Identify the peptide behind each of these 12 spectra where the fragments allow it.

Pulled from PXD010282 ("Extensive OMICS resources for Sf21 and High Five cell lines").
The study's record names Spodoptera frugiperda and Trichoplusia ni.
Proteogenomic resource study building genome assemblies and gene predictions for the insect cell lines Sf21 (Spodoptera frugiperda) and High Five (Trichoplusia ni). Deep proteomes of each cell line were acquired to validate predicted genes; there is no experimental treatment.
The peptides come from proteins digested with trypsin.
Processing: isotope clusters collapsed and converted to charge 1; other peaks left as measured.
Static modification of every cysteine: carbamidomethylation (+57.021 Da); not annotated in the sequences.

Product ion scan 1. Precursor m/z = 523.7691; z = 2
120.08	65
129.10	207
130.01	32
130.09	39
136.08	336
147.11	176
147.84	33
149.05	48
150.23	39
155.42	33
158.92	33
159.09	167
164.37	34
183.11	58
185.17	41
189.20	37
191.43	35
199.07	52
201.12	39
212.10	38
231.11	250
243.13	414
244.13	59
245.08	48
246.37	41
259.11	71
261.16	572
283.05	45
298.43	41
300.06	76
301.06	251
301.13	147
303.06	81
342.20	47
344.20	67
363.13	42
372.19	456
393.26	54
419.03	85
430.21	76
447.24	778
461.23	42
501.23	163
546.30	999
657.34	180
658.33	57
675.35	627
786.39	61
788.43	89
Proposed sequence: (-17.03)-QFLEVWNK (prob. 99%)
Measured neutral mass: 1045.524 Da
Explained peaks:
ion	m/z
F immonium	120.08
y(1)-H2O	129.10
y(1)-NH3	130.09
y(1)	147.11
W immonium	159.09
a(2)	231.11
internal-LE	243.13
y(2)-NH3	244.13
b(2)	259.11
y(2)	261.16
internal-WN	301.13
a(3)	344.20
b(3)	372.19
y(3)-NH3	430.21
y(3)	447.24
b(4)	501.23
y(4)	546.30
y(5)-H2O	657.34
y(5)-NH3	658.33
y(5)	675.35
b(6)	786.39
y(6)	788.43

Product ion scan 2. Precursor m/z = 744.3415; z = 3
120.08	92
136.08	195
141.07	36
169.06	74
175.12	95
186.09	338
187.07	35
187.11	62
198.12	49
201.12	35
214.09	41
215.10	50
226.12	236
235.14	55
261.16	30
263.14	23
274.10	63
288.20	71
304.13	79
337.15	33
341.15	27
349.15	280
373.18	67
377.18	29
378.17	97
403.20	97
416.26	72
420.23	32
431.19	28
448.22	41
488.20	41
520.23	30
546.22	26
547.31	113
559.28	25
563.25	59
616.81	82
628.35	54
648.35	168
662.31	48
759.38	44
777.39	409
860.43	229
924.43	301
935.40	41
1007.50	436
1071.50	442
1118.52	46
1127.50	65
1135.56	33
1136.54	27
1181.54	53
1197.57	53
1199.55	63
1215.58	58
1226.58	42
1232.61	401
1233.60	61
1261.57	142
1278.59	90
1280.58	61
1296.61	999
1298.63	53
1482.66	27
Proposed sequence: ANYVDVSGEPQFM(+15.99)ETMQLR (prob. 99%)
Measured neutral mass: 2230.003 Da
Explained peaks:
ion	m/z
F immonium	120.08
Y immonium	136.08
b(2)-NH3	169.06
y(1)	175.12
b(2)	186.09
internal-GE	187.07
internal-VS	187.11
internal-PQ-CO	198.12
internal-VD	215.10
internal-PQ	226.12
internal-YV-CO	235.14
internal-YV	263.14
internal-SGE	274.10
y(2)	288.20
b(3)	349.15
internal-PQF	373.18
internal-NYV	377.18
internal-YVD	378.17
y(3)	416.26
a(4)	420.23
b(4)-NH3	431.19
b(4)	448.22
internal-PQFM(+15.99)	520.23
b(5)-NH3	546.22
y(4)	547.31
b(5)	563.25
y(5)	648.35
b(6)	662.31
y(6)-H2O	759.38
y(6)	777.39
y(7)-CH4SO	860.43
y(7)	924.43
y(8)-CH4SO	1007.50
y(8)	1071.50
y(9)-CH4SO	1135.56
y(9)-H2O	1181.54
y(9)	1199.55
y(10)-CH4SO	1232.61
y(10)-H2O	1278.59
y(10)	1296.61

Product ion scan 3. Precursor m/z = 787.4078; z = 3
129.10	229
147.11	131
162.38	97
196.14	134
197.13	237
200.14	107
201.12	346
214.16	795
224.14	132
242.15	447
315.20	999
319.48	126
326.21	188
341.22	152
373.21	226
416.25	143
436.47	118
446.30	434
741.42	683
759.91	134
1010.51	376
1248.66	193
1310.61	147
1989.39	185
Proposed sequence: QLVTGNNDGTLSQYKPDLTPAK (prob. 90%)
Measured neutral mass: 2359.202 Da
Explained peaks:
ion	m/z
y(1)-H2O	129.10
y(1)	147.11
y(2)-H2O	200.14
y(2)-NH3	201.12
a(2)	214.16
b(2)-H2O	224.14
b(2)	242.15
y(3)	315.20
b(3)	341.22
y(4)	416.25
y(7)	741.42
y(14)++	759.91
y(19)++	1010.51
b(13)-H2O	1310.61

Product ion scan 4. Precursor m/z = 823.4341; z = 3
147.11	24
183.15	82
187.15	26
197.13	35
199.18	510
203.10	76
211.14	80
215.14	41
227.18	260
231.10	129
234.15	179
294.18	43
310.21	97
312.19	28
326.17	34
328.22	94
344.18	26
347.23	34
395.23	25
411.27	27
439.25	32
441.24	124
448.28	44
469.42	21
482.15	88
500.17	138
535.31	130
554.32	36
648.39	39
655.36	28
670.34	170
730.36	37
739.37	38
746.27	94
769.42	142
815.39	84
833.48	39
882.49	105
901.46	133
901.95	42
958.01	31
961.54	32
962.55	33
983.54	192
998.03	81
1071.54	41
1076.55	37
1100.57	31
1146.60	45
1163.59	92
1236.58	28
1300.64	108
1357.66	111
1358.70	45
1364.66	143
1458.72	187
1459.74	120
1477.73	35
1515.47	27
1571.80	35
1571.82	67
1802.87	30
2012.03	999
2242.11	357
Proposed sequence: ILTEPLTEITGHSDQGQLSTISK (prob. 99%)
Measured neutral mass: 2467.280 Da
Explained peaks:
ion	m/z
y(1)	147.11
internal-PL-CO	183.15
internal-LT-H2O	197.13
a(2)	199.18
internal-TE-CO	203.10
internal-PL	211.14
internal-LT	215.14
b(2)	227.18
internal-TE	231.10
y(2)	234.15
internal-PLT-H2O	294.18
b(3)-H2O	310.21
internal-PLT	312.19
internal-LTE-H2O	326.17
b(3)	328.22
internal-LTE	344.18
y(3)	347.23
b(4)-H2O	439.25
internal-LTEP	441.24
y(4)	448.28
y(5)	535.31
b(5)	554.32
y(6)	648.39
internal-PLTEIT	655.36
y(13)-H2O++	670.34
y(8)	833.48
y(17)++	901.46
b(17)-H2O++	901.95
y(18)++	958.01
y(9)	961.54
y(9) iso1	962.55
y(10)	1076.55
y(11)	1163.59
y(12)	1300.64
y(13)	1357.66
y(14)	1458.72
y(15)	1571.80
b(17)-H2O	1802.87
y(19)	2012.03
y(21)	2242.11

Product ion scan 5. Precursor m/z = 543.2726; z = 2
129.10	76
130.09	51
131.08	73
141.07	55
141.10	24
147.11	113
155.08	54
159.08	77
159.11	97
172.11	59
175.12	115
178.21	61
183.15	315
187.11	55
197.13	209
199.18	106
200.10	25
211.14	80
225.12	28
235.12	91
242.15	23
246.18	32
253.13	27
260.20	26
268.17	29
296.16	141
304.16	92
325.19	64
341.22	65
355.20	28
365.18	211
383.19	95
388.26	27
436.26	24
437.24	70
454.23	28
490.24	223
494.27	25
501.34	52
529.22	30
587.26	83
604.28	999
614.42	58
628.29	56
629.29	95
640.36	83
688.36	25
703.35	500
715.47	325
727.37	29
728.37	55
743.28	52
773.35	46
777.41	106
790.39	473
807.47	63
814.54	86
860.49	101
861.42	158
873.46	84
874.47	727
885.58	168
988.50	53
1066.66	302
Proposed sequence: (-17.03)-QIASVNWER (prob. 99%)
Measured neutral mass: 1084.531 Da
Explained peaks:
ion	m/z
internal-AS-CO	131.08
internal-AS-H2O	141.07
internal-AS	159.08
internal-SV-CO	159.11
y(1)	175.12
internal-SV	187.11
a(2)	197.13
b(2)	225.12
a(3)	268.17
b(3)	296.16
y(2)	304.16
a(4)	355.20
b(4)-H2O	365.18
b(4)	383.19
y(3)	490.24
y(4)-NH3	587.26
y(4)	604.28
y(5)	703.35
y(6)-NH3	773.35
y(6)	790.39
y(7)	861.42

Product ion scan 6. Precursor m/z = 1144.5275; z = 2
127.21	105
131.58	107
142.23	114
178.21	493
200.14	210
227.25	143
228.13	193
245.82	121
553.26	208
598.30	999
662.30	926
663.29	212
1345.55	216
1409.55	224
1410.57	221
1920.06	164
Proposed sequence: QVLDNPLVQQMMNDPENM(+15.99)R (prob. 60%) / none of these (prob. 40%)
Measured neutral mass: 2287.040 Da
Explained peaks:
ion	m/z
a(2)	200.14
b(2)	228.13
b(5)-NH3	553.26
y(5)-CH4SO	598.30
y(5)	662.30
y(11)-CH4SO	1345.55
y(11)	1409.55

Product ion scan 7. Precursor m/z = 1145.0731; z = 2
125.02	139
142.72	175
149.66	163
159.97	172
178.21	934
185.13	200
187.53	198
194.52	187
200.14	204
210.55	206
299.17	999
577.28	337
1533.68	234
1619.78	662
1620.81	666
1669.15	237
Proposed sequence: AININGSPTSEVSELTVACAQK (prob. 60%) / none of these (prob. 40%)
Measured neutral mass: 2288.132 Da
Explained peaks:
ion	m/z
b(2)	185.13
b(3)	299.17
y(5)	577.28
y(15)	1619.78

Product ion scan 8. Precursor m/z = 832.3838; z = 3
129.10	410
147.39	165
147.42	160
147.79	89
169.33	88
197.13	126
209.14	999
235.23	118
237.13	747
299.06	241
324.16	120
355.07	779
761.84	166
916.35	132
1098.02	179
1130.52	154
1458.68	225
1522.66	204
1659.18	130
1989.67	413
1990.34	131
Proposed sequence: HVSFASDTKPGTEGEQSENLM(+15.99)SK (prob. 60%) / none of these (prob. 40%)
Measured neutral mass: 2494.130 Da
Explained peaks:
ion	m/z
y(1)-H2O	129.10
a(2)	209.14
b(2)	237.13
b(3)	324.16
y(14)++	761.84
y(14)-CH4SO	1458.68
y(14)	1522.66

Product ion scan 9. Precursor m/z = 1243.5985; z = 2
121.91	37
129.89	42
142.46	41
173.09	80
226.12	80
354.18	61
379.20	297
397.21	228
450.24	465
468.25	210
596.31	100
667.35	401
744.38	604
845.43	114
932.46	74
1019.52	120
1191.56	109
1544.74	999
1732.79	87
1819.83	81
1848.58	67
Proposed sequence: (-17.03)-QLATAQASSTPQQTASSTPEELEK (prob. 90%)
Measured neutral mass: 2485.182 Da
Explained peaks:
ion	m/z
internal-AT	173.09
internal-PQ	226.12
internal-PQQ	354.18
b(4)-H2O	379.20
b(4)	397.21
b(5)-H2O	450.24
b(5)	468.25
b(6)	596.31
b(7)	667.35
y(6)	744.38
y(7)	845.43
y(8)	932.46
y(11)	1191.56
y(14)	1544.74
y(16)	1732.79
y(17)	1819.83

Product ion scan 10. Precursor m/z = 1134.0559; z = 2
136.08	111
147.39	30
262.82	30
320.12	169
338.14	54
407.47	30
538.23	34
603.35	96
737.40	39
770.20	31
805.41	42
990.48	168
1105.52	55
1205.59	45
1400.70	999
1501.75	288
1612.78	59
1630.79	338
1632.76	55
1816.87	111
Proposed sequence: SSYLSVETPVVDNASDELVSR (prob. 90%)
Measured neutral mass: 2266.097 Da
Explained peaks:
ion	m/z
Y immonium	136.08
b(3)-H2O	320.12
b(3)	338.14
y(5)	603.35
y(7)	805.41
y(9)	990.48
y(10)	1105.52
y(13)	1400.70
y(14)	1501.75
y(15)-H2O	1612.78
y(15)	1630.79
y(17)	1816.87

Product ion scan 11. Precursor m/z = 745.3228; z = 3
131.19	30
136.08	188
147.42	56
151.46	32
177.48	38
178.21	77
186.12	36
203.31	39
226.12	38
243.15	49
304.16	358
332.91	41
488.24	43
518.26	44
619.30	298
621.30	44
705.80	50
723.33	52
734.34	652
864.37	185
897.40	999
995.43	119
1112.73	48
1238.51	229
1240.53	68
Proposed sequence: NKYDVDEMENVYDTVDER (prob. 99%)
Measured neutral mass: 2232.947 Da
Explained peaks:
ion	m/z
Y immonium	136.08
b(2)-NH3	226.12
b(2)	243.15
y(2)	304.16
y(4)	518.26
y(5)	619.30
y(6)	734.34
b(7)	864.37
y(7)	897.40
b(8)	995.43
b(10)	1238.51

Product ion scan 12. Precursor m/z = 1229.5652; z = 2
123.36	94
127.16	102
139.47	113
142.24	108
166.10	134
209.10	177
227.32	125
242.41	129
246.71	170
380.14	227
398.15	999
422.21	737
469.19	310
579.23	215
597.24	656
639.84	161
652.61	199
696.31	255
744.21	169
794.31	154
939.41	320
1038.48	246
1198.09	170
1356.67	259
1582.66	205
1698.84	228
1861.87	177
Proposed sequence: EMHAQVQDVGEDLEQVEVM(+15.99)QK (prob. 90%)
Measured neutral mass: 2457.116 Da
Explained peaks:
ion	m/z
internal-HA	209.10
b(3)-H2O	380.14
b(3)	398.15
y(3)	422.21
b(4)	469.19
b(5)-H2O	579.23
b(5)	597.24
b(6)	696.31
b(8)	939.41
b(9)	1038.48
y(12)-CH4SO	1356.67
y(16)	1861.87